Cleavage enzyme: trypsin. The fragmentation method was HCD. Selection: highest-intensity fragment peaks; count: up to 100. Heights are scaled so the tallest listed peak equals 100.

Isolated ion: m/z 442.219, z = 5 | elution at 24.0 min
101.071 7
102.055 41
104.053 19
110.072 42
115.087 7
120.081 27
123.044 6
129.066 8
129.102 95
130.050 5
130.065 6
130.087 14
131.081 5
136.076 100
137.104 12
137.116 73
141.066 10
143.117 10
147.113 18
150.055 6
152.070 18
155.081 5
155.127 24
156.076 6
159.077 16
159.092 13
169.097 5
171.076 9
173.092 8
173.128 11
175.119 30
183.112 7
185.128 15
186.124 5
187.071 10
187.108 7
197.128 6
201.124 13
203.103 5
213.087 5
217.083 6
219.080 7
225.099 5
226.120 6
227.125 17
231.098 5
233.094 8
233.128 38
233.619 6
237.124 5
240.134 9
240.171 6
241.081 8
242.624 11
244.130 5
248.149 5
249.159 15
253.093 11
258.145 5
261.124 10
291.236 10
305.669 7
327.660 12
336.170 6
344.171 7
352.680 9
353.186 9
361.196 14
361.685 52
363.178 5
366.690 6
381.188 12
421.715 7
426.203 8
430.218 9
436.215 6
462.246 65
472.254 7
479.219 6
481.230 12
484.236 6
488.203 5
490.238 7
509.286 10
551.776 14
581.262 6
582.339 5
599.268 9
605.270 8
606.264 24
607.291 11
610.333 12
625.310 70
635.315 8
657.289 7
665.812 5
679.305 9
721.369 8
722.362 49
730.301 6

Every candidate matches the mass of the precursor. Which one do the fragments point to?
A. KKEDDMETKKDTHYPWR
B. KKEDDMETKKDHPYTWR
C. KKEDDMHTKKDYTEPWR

The answer is KKEDDMETKKDHPYTWR, option B. b and y ions matched: 5 for A, 9 for B and 4 for C.

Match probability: 0.99
Annotation:
y1 +R: 175.119
y2 +W: 361.196
y3 +T: 462.246
y4 +Y: 625.310
y5 +P: 722.362
y5²⁺: 361.685
y6²⁺ +H: 430.218
y8²⁺ +KD: 551.776
b2²⁺ +KK: 129.102
y2-NH3: 344.171
y5-H2O²⁺: 352.680
y7-NH3²⁺: 479.219
b2-NH3: 240.171
b4-NH3: 484.236
b4-NH3²⁺: 242.624
b5-NH3: 599.268
b6-NH3: 730.301
int. ET-CO: 203.103
int. ET-H2O: 213.087
int. DH-CO: 225.099
int. ET: 231.098
int. PY-CO: 233.128
int. KE-H2O: 240.134
int. KD: 244.130
int. DH: 253.093
int. KE: 258.145
int. PY: 261.124
int. KDH: 381.188
int. KKDH: 509.286
Imm-E: 102.055
Imm-M: 104.053
Imm-H: 110.072
Imm-Y: 136.076
Imm-W: 159.092